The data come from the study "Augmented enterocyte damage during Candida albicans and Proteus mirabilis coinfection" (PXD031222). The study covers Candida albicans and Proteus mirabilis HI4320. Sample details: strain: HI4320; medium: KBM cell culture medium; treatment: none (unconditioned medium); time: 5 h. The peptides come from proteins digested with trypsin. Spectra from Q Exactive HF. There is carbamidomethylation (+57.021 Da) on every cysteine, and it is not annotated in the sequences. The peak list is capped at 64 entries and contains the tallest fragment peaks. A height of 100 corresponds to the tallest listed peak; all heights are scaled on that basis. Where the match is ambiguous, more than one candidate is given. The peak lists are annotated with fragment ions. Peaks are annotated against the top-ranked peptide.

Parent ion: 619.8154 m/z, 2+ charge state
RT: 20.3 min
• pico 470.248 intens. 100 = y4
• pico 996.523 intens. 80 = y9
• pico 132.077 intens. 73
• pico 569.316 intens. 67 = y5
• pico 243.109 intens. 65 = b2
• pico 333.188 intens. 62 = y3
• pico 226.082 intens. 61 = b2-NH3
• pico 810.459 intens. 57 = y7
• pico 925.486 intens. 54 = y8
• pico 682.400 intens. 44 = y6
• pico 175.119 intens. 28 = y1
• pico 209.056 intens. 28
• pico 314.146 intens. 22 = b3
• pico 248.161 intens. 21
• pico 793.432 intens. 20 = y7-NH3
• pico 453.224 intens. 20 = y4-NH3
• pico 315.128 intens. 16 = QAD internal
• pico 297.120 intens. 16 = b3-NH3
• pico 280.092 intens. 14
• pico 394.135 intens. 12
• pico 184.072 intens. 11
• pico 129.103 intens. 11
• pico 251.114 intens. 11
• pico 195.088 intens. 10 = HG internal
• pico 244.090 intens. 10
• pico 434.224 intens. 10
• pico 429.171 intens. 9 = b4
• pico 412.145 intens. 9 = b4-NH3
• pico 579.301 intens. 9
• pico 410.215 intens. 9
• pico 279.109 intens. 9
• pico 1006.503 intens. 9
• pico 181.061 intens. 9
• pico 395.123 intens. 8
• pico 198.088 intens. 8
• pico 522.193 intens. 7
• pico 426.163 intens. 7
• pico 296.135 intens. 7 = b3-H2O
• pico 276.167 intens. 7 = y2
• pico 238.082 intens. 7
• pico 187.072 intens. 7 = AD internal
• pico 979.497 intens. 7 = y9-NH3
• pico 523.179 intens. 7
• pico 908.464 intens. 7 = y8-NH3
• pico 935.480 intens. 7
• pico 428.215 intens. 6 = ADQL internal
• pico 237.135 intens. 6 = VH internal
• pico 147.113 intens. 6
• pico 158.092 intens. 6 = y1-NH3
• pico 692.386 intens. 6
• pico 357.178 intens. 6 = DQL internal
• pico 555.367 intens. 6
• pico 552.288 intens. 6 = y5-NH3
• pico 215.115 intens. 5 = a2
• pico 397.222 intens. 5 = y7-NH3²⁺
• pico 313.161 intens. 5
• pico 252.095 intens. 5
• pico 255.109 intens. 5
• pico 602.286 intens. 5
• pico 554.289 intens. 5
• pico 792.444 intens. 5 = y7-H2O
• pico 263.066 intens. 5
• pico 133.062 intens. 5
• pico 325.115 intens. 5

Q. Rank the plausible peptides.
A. NQADQLVHGTR [secure]

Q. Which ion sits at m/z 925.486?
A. At m/z 925.486: y8, corresponding to the last 8 residues (DQLVHGTR), charge 1+.

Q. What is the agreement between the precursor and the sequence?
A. The m/z should be 619.8154 in theory, so the error is -0.1 ppm.